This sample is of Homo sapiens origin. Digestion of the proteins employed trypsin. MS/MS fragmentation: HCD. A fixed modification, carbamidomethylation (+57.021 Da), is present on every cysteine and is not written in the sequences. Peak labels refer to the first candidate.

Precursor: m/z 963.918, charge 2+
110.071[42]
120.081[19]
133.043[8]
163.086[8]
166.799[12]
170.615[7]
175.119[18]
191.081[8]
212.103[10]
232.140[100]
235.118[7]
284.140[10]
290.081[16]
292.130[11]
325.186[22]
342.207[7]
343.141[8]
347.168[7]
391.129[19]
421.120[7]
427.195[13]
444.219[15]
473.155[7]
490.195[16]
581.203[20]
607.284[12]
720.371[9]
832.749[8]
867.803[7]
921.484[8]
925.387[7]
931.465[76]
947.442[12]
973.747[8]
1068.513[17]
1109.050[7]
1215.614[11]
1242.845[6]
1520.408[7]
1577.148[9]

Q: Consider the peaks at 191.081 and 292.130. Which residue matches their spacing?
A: The distance between the peaks is 101.049, which fits the residue mass of threonine (T), 101.048.

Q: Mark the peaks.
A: y2 at 232.140 | y8 at 931.465 | imm H at 110.071 | internal PNI at 325.186 | b4 at 581.203 | imm F at 120.081 | internal TCE at 391.129 | y1 at 175.119 | y9 at 1068.513 | internal CE at 290.081 | y4 at 444.219 | y4-NH3 at 427.195 | y5 at 607.284 | b2 at 292.130 | internal PN at 212.103 | y6 at 720.371 | b1 at 191.081 | imm C(cam) at 133.043 | a1 at 163.086 | y3 at 347.168 | internal CEM at 421.120 | internal HP at 235.118

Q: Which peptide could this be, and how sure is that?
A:
* (+43.01)-FTCEMFHPNIYPDGR (prob. 0.99)

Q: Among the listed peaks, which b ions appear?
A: b1, b2 and b4.

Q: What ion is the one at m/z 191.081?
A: Ion: b1. m/z: 191.081. Corresponds to the first residue (F), charge 1+.